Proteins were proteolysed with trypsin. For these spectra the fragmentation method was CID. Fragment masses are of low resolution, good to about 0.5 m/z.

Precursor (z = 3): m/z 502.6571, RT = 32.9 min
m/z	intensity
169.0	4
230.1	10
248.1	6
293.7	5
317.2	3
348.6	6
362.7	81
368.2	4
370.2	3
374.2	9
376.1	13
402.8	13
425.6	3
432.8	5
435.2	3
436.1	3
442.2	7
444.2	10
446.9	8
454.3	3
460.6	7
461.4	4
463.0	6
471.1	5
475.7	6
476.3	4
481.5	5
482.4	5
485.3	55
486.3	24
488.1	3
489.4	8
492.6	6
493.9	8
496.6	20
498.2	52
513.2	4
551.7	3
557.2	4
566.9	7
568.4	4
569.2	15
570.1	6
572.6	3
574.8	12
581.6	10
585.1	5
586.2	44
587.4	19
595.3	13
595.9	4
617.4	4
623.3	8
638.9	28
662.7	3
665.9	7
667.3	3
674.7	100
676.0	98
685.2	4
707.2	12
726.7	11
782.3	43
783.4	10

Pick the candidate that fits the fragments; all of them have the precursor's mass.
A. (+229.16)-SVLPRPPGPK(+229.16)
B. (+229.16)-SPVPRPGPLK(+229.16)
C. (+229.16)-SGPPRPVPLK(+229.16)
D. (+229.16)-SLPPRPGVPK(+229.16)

Which one? C, (+229.16)-SGPPRPVPLK(+229.16).

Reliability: 0.99
Fragment matches:
- 362.7: b5²⁺
- 586.2: y3
- 782.3: y5
- 496.6: parent-H2O³⁺
- 587.4: y3 13C
- 569.2: y3-NH3
- 595.3: y9²⁺
- 376.1: y1
- 783.4: y5 13C
- 374.2: b2
- 566.9: y8²⁺
- 570.1: y3-NH3 13C
- 685.2: y4
- 317.2: b1